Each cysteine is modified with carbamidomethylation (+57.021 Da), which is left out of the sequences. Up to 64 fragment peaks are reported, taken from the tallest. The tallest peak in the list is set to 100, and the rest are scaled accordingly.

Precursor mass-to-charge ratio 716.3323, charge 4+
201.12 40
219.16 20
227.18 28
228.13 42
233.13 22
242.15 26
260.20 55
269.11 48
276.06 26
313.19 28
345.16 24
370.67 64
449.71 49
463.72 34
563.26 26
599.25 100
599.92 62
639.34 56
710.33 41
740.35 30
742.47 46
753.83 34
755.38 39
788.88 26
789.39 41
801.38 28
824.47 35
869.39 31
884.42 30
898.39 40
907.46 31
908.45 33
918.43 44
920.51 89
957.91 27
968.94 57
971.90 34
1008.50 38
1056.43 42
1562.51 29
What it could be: none found

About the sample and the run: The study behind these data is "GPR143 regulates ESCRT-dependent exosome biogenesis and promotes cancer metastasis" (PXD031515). Taxonomy: Homo sapiens. These spectra were measured on Q Exactive.